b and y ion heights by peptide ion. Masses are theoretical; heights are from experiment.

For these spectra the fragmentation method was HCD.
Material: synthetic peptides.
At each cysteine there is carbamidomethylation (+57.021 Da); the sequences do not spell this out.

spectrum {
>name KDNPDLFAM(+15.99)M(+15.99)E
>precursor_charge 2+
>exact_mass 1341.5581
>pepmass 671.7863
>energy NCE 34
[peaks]
	295.10: 1.00 (y2)
	442.13: 0.40 (y3)
	901.44: 0.30 (b8)
	358.17: 0.26 (b3)
	683.34: 0.26 (b6)
	830.40: 0.24 (b7)
	570.25: 0.20 (b5)
	513.17: 0.17 (y4)
	244.13: 0.14 (b2)
	451.22: 0.12 (b8++)
	148.06: 0.11 (y1)
	415.71: 0.09 (b7++)
	1048.48: 0.08 (b9)
	660.24: 0.06 (y5)
	524.74: 0.04 (b9++)
	455.22: 0.03 (b4)
	773.32: 0.02 (y6)
	342.17: 0.01 (b6++)
	598.26: 0.01 (b10++)
	285.63: 0.01 (b5++)
}

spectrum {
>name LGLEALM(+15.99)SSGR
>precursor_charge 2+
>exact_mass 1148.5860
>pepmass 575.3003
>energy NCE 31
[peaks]
	737.36: 1.00 (y7)
	866.40: 0.81 (y8)
	666.32: 0.66 (y6)
	553.24: 0.61 (y5)
	406.20: 0.48 (y4)
	171.11: 0.39 (b2)
	1036.51: 0.36 (y10)
	284.20: 0.33 (b3)
	490.25: 0.23 (y9++)
	175.12: 0.21 (y1)
	484.28: 0.18 (b5)
	413.24: 0.15 (b4)
	831.43: 0.12 (b8)
	319.17: 0.10 (y3)
	232.14: 0.10 (y2)
	979.49: 0.10 (y9)
	433.71: 0.07 (y8++)
	518.76: 0.06 (y10++)
	277.12: 0.04 (y5++)
	369.18: 0.04 (y7++)
	597.36: 0.04 (b6)
	333.67: 0.03 (y6++)
}

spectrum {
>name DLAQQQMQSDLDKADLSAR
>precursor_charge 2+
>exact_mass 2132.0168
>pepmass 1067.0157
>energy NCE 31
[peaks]
	446.27: 1.00 (y4)
	760.43: 0.69 (y7)
	1190.60: 0.64 (y11)
	229.12: 0.53 (b2)
	988.54: 0.48 (y9)
	632.34: 0.47 (y6)
	428.21: 0.41 (b4)
	1449.70: 0.39 (y13)
	300.16: 0.39 (b3)
	1318.66: 0.37 (y12)
	952.96: 0.37 (y17++)
	561.30: 0.36 (y5)
	556.27: 0.36 (b5)
	333.19: 0.34 (y3)
	875.46: 0.33 (y8)
	684.33: 0.30 (b6)
	1103.57: 0.28 (y10)
	175.12: 0.27 (y1)
	853.41: 0.25 (y15++)
	1009.50: 0.20 (y18++)
	815.37: 0.19 (b7)
	917.44: 0.18 (y16++)
	246.16: 0.16 (y2)
	1577.76: 0.15 (y14)
	944.44: 0.15 (b17++)
	789.38: 0.14 (y14++)
	900.93: 0.09 (b16++)
	943.43: 0.08 (b8)
	1030.46: 0.04 (b9)
	725.35: 0.04 (y13++)
}

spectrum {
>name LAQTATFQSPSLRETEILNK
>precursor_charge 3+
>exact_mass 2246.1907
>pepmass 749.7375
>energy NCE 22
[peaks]
	881.97: 1.00 (y15++)
	968.01: 0.87 (y17++)
	917.49: 0.62 (y16++)
	831.45: 0.38 (y14++)
	1032.04: 0.31 (y18++)
	693.88: 0.29 (y12++)
	757.91: 0.28 (y13++)
	313.19: 0.24 (b3)
	485.27: 0.18 (b5)
	185.13: 0.17 (b2)
	414.23: 0.15 (b4)
	650.37: 0.14 (y11++)
	1067.56: 0.08 (y19++)
	586.32: 0.05 (b6)
	261.16: 0.03 (y2)
	861.45: 0.02 (b8)
	374.24: 0.02 (y3)
	487.32: 0.02 (y4)
	733.39: 0.02 (b7)
	147.11: 0.02 (y1)
}

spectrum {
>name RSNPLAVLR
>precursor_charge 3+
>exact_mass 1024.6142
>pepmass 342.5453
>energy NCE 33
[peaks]
	358.18: 1.00 (b3)
	458.31: 0.43 (y4)
	175.12: 0.22 (y1)
	387.27: 0.09 (y3)
	288.20: 0.07 (y2)
	571.39: 0.03 (y5)
	244.14: 0.03 (b2)
	568.32: 0.02 (b5)
	455.24: 0.02 (b4)
	639.36: 0.01 (b6)
}

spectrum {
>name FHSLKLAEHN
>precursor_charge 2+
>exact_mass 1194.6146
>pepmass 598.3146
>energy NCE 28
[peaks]
	285.13: 1.00 (b2)
	911.49: 0.86 (y8)
	532.29: 0.57 (b9++)
	524.78: 0.44 (y9++)
	133.06: 0.34 (y1)
	270.12: 0.23 (y2)
	372.17: 0.16 (b3)
	824.46: 0.13 (y7)
	456.25: 0.13 (y8++)
	926.51: 0.11 (b8)
	583.28: 0.11 (y5)
	711.38: 0.11 (y6)
	470.20: 0.10 (y4)
	797.47: 0.07 (b7)
	1063.57: 0.07 (b9)
	399.16: 0.06 (y3)
	726.43: 0.05 (b6)
	613.35: 0.04 (b5)
	356.19: 0.03 (y6++)
}

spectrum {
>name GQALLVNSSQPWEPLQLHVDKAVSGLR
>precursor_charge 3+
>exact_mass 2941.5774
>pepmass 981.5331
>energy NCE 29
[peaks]
	973.04: 1.00 (y17++)
	257.12: 0.59 (b3)
	1181.12: 0.46 (y21++)
	766.95: 0.42 (y14++)
	1230.65: 0.33 (y22++)
	370.21: 0.31 (b4)
	186.09: 0.24 (b2)
	1532.89: 0.22 (y14)
	1124.10: 0.20 (y20++)
	483.29: 0.18 (b5)
	1287.20: 0.18 (y23++)
	1081.61: 0.18 (y10)
	730.46: 0.15 (y7)
	1080.58: 0.15 (y19++)
	582.36: 0.12 (b6)
	845.48: 0.10 (y8)
	831.47: 0.09 (y15++)
	1194.70: 0.08 (y11)
	944.55: 0.08 (y9)
	432.26: 0.06 (y4)
	602.36: 0.05 (y6)
	175.12: 0.04 (y1)
	1037.07: 0.04 (y18++)
	924.51: 0.04 (y16++)
	1945.07: 0.03 (y17)
	1322.75: 0.03 (y12)
	1343.74: 0.03 (y24++)
	531.32: 0.03 (y5)
	1661.93: 0.03 (y15)
	783.44: 0.03 (b8)
	1379.26: 0.03 (y25++)
	696.40: 0.03 (b7)
	541.31: 0.02 (y10++)
	345.22: 0.02 (y3)
	870.47: 0.02 (b9)
	661.88: 0.02 (y12++)
	597.85: 0.02 (y11++)
	998.53: 0.01 (b10)
	718.42: 0.01 (y13++)
	1848.01: 0.01 (y16)
}

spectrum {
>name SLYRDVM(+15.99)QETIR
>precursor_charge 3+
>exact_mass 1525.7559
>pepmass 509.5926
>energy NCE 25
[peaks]
	663.83: 1.00 (y10++)
	646.35: 0.20 (y5)
	201.12: 0.15 (b2)
	389.25: 0.11 (y3)
	518.29: 0.11 (y4)
	734.38: 0.08 (b6)
	582.30: 0.07 (y9++)
	441.21: 0.06 (b7++)
	881.42: 0.05 (b7)
	635.31: 0.04 (b5)
	397.20: 0.04 (y6++)
	720.37: 0.04 (y11++)
	175.12: 0.03 (y1)
	367.70: 0.03 (b6++)
	793.39: 0.02 (y6)
	505.24: 0.02 (b8++)
	504.24: 0.02 (y8++)
	446.73: 0.02 (y7++)
	288.20: 0.01 (y2)
	323.68: 0.01 (y5++)
	569.76: 0.01 (b9++)
	520.29: 0.01 (b4)
	318.16: 0.01 (b5++)
	1009.48: 0.01 (b8)
	364.19: 0.01 (b3)
	620.29: 0.01 (b10++)
	1007.48: 0.01 (y8)
	260.65: 0.01 (b4++)
	892.46: 0.01 (y7)
	195.13: 0.01 (y3++)
}

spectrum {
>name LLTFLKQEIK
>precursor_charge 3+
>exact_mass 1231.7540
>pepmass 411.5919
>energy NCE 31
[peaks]
	503.80: 1.00 (y8++)
	758.48: 0.58 (y6)
	645.39: 0.50 (y5)
	147.11: 0.48 (y1)
	260.20: 0.44 (y2)
	560.34: 0.43 (y9++)
	453.28: 0.43 (y7++)
	905.55: 0.24 (y7)
	227.18: 0.23 (b2)
	517.30: 0.20 (y4)
	379.74: 0.15 (y6++)
	1006.59: 0.08 (y8)
	543.83: 0.07 (b9++)
	389.24: 0.04 (y3)
	973.57: 0.03 (b8)
	475.29: 0.03 (b4)
}

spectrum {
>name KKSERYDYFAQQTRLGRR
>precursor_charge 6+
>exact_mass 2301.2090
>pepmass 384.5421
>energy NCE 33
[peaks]
	175.12: 1.00 (y1)
	362.55: 0.89 (y9+++)
	129.10: 0.69 (b2++)
	443.77: 0.30 (y7++)
	454.24: 0.28 (b7++)
	507.80: 0.24 (y8++)
	543.32: 0.17 (y9++)
	338.87: 0.17 (y8+++)
	411.57: 0.16 (y10+++)
	535.77: 0.11 (b8++)
	379.74: 0.09 (y6++)
	296.18: 0.04 (y7+++)
	253.50: 0.03 (y6+++)
	616.85: 0.03 (y10++)
	194.62: 0.02 (y3++)
	473.27: 0.02 (b4)
	331.22: 0.02 (y2)
	251.17: 0.02 (y4++)
	166.11: 0.02 (y2++)
	329.22: 0.01 (y5++)
	257.20: 0.01 (b2)
}

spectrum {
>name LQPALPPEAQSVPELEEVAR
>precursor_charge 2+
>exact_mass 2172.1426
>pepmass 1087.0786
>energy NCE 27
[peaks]
	825.92: 1.00 (y15++)
	1650.83: 0.45 (y15)
	966.51: 0.38 (y18++)
	523.32: 0.29 (b5)
	242.15: 0.14 (b2)
	942.49: 0.13 (y8)
	410.24: 0.12 (b4)
	882.46: 0.05 (y16++)
	1553.78: 0.05 (y14)
	1128.59: 0.03 (y10)
	1256.65: 0.02 (y11)
	620.38: 0.02 (b6)
	1932.01: 0.02 (y18)
	1327.69: 0.02 (y12)
	339.20: 0.02 (b3)
	1763.92: 0.02 (y16)
	1231.67: 0.02 (b12)
	1041.56: 0.01 (y9)
	474.27: 0.01 (y4)
	716.39: 0.01 (y6)
	777.39: 0.01 (y14++)
	917.51: 0.01 (b9)
	1456.73: 0.01 (y13)
	603.31: 0.01 (y5)
	175.12: 0.01 (y1)
	246.16: 0.01 (y2)
	345.22: 0.01 (y3)
	846.47: 0.01 (b8)
	1045.57: 0.01 (b10)
	1030.54: 0.01 (y19++)
	1132.60: 0.01 (b11)
	845.44: 0.01 (y7)
	1834.95: 0.01 (y17)
}

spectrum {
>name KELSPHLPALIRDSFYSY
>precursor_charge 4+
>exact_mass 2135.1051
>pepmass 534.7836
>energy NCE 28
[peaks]
	182.08: 1.00 (y1)
	852.98: 0.67 (b15++)
	269.11: 0.47 (y2)
	346.69: 0.35 (b6++)
	403.23: 0.33 (b7++)
	568.99: 0.27 (b15+++)
	652.35: 0.22 (b17+++)
	623.34: 0.20 (b16+++)
	934.51: 0.19 (b16++)
	805.46: 0.18 (b7)
	692.37: 0.13 (b6)
	519.96: 0.09 (b14+++)
	779.44: 0.09 (b14++)
	555.31: 0.03 (b5)
	487.28: 0.03 (b9++)
	543.82: 0.02 (b10++)
	432.18: 0.02 (y3)
	458.26: 0.02 (b4)
	451.76: 0.01 (b8++)
	490.95: 0.01 (b13+++)
}

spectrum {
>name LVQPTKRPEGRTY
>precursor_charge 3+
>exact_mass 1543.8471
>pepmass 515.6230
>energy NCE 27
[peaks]
	602.83: 1.00 (y10++)
	666.85: 0.61 (y11++)
	439.23: 0.57 (y3)
	213.16: 0.19 (b2)
	341.22: 0.10 (b3)
	716.39: 0.08 (y12++)
	554.30: 0.02 (y9++)
	496.25: 0.02 (y4)
	722.35: 0.02 (y6)
	503.78: 0.01 (y8++)
	412.26: 0.01 (b7++)
	361.68: 0.01 (y6++)
	283.13: 0.01 (y2)
}

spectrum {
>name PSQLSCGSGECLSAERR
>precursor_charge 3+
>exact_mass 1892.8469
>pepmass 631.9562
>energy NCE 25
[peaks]
	734.82: 1.00 (y13++)
	898.90: 0.75 (y16++)
	855.39: 0.63 (y15++)
	791.36: 0.62 (y14++)
	691.30: 0.26 (y12++)
	611.29: 0.26 (y11++)
	313.15: 0.22 (b3)
	185.09: 0.16 (b2)
	426.23: 0.16 (b4)
	166.11: 0.09 (y2++)
	582.77: 0.06 (y10++)
}